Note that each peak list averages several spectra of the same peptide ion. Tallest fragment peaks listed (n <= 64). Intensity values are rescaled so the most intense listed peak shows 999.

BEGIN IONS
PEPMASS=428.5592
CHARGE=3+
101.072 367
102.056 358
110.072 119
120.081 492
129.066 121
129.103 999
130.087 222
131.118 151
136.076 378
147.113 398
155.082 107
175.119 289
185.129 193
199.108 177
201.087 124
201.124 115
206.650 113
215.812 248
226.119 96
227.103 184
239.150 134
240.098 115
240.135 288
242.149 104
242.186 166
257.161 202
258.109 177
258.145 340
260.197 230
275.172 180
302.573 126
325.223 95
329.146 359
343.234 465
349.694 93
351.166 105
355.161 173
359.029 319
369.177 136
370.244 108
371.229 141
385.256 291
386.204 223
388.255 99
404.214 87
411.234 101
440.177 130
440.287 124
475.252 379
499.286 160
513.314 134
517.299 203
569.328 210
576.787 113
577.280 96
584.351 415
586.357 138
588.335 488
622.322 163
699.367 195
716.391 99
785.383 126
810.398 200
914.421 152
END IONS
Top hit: LQKEYFAEQK 0.99
Modified residues: none; Molecular formula: C59H90N14O18; Calculated mass: 1282.6558 Da; Explained intensity: 45%; Backbone bonds with an ion: 8 of 9; From protein: Galactose-1-phosphate uridylyltransferase (galT, P09148); Species: Escherichia coli
Annotation: 101.072: immonium Q, 102.056: immonium E, 120.081: immonium F, 129.103: y1-H2O, 130.087: y1-NH3, 136.076: immonium Y, 147.113: y1, 242.149: b2, 257.161: y2-H2O, 258.145: y2-NH3, 275.172: y2, 329.146: internal AEQ, 370.244: b3, 386.204: y3-H2O, 404.214: y3, 440.177: internal EYF, 475.252: y4, 499.286: b4, 576.787: y9-H2O^2, 577.280: y9-NH3^2, 622.322: y5, 785.383: y6, 914.421: y7

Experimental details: Species sampled: Escherichia coli. Frag. method: HCD.